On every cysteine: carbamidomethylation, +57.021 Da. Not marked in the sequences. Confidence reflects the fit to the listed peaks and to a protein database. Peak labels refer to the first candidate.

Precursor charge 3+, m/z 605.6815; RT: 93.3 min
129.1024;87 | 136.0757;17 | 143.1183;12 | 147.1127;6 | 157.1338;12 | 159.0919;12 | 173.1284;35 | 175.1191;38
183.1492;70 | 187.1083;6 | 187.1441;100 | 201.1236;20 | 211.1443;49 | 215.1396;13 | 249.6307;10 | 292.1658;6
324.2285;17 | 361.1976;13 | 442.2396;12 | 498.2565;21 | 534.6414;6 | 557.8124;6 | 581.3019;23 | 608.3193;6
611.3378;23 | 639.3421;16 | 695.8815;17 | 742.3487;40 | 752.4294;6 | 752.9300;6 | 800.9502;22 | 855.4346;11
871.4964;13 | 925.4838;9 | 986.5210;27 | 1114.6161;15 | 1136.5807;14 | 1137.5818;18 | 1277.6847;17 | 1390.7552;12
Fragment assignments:
  175.1191 y1 +R
  361.1976 y2 +W
  498.2565 y3 +H
  249.6307 y3^2
  611.3378 y4 +L
  871.4964 y6 +FL
  986.5210 y7 +D
  1114.6161 y8 +K
  557.8124 y8^2
  1277.6847 y9 +Y
  639.3421 y9^2
  1390.7552 y10 +I
  695.8815 y10^2
  752.4294 y11^2 +I
  800.9502 y12^2 +P
  215.1396 b2 +TI
  187.1441 a2
  183.1492 int. IP-CO
  211.1443 int. IP
  292.1658 int. YK
  324.2285 int. IPI
  136.0757 immonium Y
  159.0919 immonium W
  752.9300 y11^2+i
Plausible peptides:
  TIPIIYKDFLLHWR, firm
PTMs: none; Chemical formula: C90H135N21O19; Mass error: -0.9 ppm; Matched intensity: 63%; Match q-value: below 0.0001; Taxon: Myxococcus xanthus; Stretches of unproven order: T1-I2, F9-L10

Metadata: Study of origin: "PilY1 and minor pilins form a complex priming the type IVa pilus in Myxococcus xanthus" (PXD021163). The biological source of the sample is Myxococcus xanthus DK 1622. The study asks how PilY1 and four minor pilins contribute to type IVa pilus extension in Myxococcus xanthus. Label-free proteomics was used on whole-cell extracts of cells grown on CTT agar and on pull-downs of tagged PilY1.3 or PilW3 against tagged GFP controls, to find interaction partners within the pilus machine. The sample: strain: DK1622 derivative. Digested with trypsin. Measurements were performed with Q Exactive as the instrument.